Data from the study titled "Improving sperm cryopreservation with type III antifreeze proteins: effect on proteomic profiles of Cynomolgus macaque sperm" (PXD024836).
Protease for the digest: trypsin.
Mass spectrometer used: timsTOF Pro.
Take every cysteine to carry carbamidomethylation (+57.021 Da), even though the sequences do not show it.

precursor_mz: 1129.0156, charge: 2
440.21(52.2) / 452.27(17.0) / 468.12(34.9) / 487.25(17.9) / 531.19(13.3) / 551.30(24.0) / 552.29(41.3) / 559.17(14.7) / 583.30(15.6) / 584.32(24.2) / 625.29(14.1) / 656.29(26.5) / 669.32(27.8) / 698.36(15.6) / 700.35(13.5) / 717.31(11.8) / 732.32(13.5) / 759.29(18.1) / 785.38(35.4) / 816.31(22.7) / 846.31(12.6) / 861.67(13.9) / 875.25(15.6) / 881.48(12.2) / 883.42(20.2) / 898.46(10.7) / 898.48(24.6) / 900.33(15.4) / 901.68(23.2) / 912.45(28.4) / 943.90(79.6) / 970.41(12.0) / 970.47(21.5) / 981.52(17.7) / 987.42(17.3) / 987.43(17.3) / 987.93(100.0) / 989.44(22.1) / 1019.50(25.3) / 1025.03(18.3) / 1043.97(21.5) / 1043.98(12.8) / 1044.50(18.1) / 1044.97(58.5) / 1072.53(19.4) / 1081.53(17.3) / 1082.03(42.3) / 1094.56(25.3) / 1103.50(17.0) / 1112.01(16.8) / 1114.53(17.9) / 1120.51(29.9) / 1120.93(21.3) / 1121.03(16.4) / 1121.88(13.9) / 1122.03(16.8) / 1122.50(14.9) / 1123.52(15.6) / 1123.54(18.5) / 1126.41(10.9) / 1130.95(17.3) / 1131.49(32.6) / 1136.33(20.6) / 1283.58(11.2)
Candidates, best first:
1) AVISPDGECSIDDLSFYVNR (confidence 90%)
Molecular formula: C97H149N25O35S; Bonds covered: 8 of 19; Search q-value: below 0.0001; Neutral mass: 2256.017 Da; Order taken from the database: A1-V2, P5-D6, G7-D13, Y17-R20
Labelled peaks:
y16^2+	943.90
y6	785.38
parent-17^2+	1120.51
y7	898.48
y4	551.30
y18^2+	1043.97
y17^2+	987.43
b6	583.30
y5	698.36